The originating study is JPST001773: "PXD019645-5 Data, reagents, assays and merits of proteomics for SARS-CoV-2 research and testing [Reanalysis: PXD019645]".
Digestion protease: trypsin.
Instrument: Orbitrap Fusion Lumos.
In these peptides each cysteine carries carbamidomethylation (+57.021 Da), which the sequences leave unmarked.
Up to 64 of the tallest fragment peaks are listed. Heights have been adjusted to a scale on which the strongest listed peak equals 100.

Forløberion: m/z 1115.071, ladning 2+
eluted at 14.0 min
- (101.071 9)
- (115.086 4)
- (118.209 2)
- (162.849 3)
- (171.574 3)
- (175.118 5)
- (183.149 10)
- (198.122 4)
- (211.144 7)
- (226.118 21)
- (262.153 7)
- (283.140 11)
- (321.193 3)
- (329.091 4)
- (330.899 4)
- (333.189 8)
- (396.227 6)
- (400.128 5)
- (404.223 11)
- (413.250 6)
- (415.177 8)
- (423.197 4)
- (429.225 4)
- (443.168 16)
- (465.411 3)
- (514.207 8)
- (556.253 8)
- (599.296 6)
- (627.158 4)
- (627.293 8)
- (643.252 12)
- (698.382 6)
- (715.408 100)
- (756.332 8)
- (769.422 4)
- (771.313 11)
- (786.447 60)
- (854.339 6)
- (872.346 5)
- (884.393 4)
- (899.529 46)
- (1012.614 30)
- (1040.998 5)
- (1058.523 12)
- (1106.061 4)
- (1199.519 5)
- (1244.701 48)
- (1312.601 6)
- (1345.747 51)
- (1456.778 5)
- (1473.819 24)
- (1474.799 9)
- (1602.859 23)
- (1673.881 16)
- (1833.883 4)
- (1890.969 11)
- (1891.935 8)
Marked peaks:
| m/z | ion |
|---|---|
| 175.12 | y1 |
| 262.15 | y2 |
| 333.19 | y3 |
| 404.22 | y4 |
| 715.41 | y7 |
| 786.45 | y8 |
| 899.53 | y9 |
| 1012.61 | y10 |
| 1244.70 | y12 |
| 1345.75 | y13 |
| 1473.82 | y14 |
| 1602.86 | y15 |
| 1673.88 | y16 |
| 1058.52 | y20^2+ |
| 211.14 | b2 |
| 396.23 | b4 |
| 556.25 | b5 |
| 627.29 | b6 |
| 756.33 | b7 |
| 884.39 | b8 |
| 698.38 | y7-NH3 |
| 769.42 | y8-NH3 |
| 1456.78 | y14-NH3 |
| 321.19 | b3-H2O |
| 1199.52 | b11-H2O |
| 1312.60 | b12-H2O |
| 183.15 | a2 |
| 599.30 | a6 |
| 1106.06 | prec-H2O^2+ |
| 198.12 | int. PQ-CO |
| 226.12 | int. PQ |
| 283.14 | int. PQG |
| 443.17 | int. PQGC |
| 514.21 | int. PQGCA |
| 643.25 | int. PQGCAE |
| 101.07 | imm. Q |
Candidate peptides:
1. LPQGCAEQTMTLLAPTLAASR - 99%
Explained intensity: 85%
Order taken from the database: Q3-G4, M10-T11, P15-L17